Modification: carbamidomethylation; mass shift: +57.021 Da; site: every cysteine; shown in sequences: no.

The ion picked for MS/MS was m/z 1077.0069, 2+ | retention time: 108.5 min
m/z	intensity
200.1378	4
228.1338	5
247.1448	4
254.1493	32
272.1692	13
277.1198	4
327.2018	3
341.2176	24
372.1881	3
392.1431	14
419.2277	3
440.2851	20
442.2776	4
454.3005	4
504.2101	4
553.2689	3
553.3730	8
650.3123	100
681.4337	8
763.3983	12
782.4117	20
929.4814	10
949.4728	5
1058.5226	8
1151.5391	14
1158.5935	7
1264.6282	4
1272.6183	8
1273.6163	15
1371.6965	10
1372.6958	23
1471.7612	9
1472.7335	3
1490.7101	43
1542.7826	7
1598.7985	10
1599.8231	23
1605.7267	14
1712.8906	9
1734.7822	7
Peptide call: ATVFEDPELSDWLPYQDK
How sure: 99%
Intensity explained: 51%; Bonds covered: 9 of 17; Precursor neutral mass: 2151.999 Da
Peak assignments: [(247.14, "internal VF"), (254.15, "b3-18"), (277.12, "internal FE"), (372.19, "y3-18"), (392.14, "internal FED"), (419.23, "b4"), (504.21, "internal PYQD"), (553.27, "y4"), (650.31, "y5"), (763.40, "y6"), (949.47, "y7"), (1151.54, "y9"), (1264.63, "y10"), (1490.71, "y12"), (1605.73, "y13"), (1734.78, "y14")]
Further peaks fit a co-eluting peptide: IVQVIGAVVDVEFPQDAVPR, charge 2, m/z 1076.09; its peaks: y2 272.17, b3 341.22, b4 440.29, y4 442.28, b5 553.37, y7 782.41, y8 929.48, y9 1058.52, y11 1272.62

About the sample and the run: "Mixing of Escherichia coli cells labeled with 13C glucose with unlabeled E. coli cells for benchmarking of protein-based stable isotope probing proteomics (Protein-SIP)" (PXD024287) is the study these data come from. Sample origin: Escherichia coli. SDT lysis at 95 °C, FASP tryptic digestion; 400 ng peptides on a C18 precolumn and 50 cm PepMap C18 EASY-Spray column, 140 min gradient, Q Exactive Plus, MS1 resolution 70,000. Sample details: strain: K-12; material: cell pellet; medium: M9 minimal medium with glucose. The proteins underwent trypsin digestion. MS2 spectra: HCD, acquired on Q Exactive Plus.